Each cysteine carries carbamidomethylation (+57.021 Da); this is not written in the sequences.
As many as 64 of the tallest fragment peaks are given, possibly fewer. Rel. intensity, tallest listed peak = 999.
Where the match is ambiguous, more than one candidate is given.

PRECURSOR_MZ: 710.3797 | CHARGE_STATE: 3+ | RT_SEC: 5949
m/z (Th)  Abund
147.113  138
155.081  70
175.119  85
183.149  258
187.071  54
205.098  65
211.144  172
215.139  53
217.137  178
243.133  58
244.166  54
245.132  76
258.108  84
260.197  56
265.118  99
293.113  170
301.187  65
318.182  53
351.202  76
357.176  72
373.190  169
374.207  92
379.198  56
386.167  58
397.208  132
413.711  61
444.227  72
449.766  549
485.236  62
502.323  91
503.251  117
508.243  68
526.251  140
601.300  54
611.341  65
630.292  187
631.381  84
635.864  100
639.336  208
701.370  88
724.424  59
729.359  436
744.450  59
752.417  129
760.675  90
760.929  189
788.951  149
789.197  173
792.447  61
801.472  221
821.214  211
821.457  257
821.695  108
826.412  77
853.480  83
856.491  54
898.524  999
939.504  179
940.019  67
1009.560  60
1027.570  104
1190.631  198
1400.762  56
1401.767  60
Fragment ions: {"147.11": "y1 +K", "260.20": "y2 +I", "502.32": "y4 +EL", "744.45": "y6 +LE", "801.47": "y7 +G", "898.52": "y8 +P", "449.77": "y8²⁺", "1027.57": "y9 +E", "1190.63": "y10 +Y", "1400.76": "y12 +PI", "245.13": "b2 +ML", "373.19": "b3 +Q", "444.23": "b4 +A", "630.29": "b6 +GE", "729.36": "b7 +V", "826.41": "b8 +P", "939.50": "b9 +I", "1009.56": "y9-H2O", "217.14": "a2", "701.37": "a7", "155.08": "internal PG", "183.15": "internal PI-CO", "187.07": "internal GE", "211.14": "internal PI", "215.14": "internal LE-CO", "243.13": "internal LE", "258.11": "internal AGE", "265.12": "internal YE-CO", "293.11": "internal YE", "357.18": "internal AGEV", "374.21": "internal PIY", "386.17": "internal QAGE", "397.21": "internal EPGL", "503.25": "internal PIYE", "526.25": "internal PGLEE", "639.34": "internal PGLEEL", "1401.77": "y12 iso1"}
Leading candidate: MLQAGEVPIYEPGLEELIK
Confidence in the match: high, 99%
Modified residues: none | Theoretical neutral mass: 2128.1126 Da | Precursor mass error: +2.2 ppm | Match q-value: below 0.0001 | Protein match: UDP-glucose 6-dehydrogenase (MXAN_1048, Q1DDG4) | Species: Myxococcus xanthus | Neutral mass: 2128.117 Da | Order taken from the database: M1-L2, G5-E6, L14-E15, E16-L17

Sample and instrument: Sample source (organism): Myxococcus xanthus DK 1622. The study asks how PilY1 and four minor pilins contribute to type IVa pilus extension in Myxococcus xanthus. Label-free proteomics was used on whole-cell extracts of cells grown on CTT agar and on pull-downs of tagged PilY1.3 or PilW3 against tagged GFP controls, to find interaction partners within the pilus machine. Sample details: strain: DK1622 derivative. The digesting enzyme was trypsin. Instrument of acquisition: Q Exactive.